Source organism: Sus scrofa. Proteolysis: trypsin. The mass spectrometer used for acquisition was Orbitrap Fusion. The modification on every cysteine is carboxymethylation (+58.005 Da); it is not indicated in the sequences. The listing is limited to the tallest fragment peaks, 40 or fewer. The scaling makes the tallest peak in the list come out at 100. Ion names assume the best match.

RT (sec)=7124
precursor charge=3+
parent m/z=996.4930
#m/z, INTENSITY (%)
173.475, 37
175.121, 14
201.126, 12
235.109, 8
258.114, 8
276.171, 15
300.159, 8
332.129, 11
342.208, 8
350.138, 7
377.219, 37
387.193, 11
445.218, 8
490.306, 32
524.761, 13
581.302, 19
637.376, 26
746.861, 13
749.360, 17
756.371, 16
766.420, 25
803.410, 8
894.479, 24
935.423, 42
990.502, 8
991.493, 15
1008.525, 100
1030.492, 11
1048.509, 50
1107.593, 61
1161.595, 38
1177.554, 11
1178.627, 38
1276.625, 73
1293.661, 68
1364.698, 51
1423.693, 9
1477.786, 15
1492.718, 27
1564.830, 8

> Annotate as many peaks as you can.
ion	m/z
y1 +R	175.12
y2 +T	276.17
y3 +T	377.22
y4 +L	490.31
y5 +F	637.38
y6 +E	766.42
y7 +Q	894.48
y8 +N	1008.53
y9 +V	1107.59
y10 +A	1178.63
y11 +D	1293.66
y12 +A	1364.70
y13 +L	1477.79
y14 +S	1564.83
b8	749.36
b10 +GE	935.42
b11 +L	1048.51
b12 +L	1161.60
b13 +D	1276.63
b14 +F	1423.69
y8-NH3	991.49
y10-NH3^2+	581.30
b11-H2O	1030.49
b15-H2O	1492.72
precursor-H2O^3+	990.50
internal-SL	201.13
internal-FS	235.11
internal-QE	258.11
internal-GEL	300.16
internal-DFS-H2O	332.13
internal-LLD	342.21
internal-DFS	350.14
internal-SLAD	387.19

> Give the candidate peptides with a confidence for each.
{"VPSSSYGAGELLDFSLADAVNQEFLTTR": "very strong"}

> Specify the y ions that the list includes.
y1, y2, y3, y4, y5, y6, y7, y8, y9, y10, y11, y12, y13 and y14.

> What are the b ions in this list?
b8, b10, b11, b12, b13 and b14.

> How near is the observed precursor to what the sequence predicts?
The computed m/z is 996.4926; the error is therefore +0.4 ppm.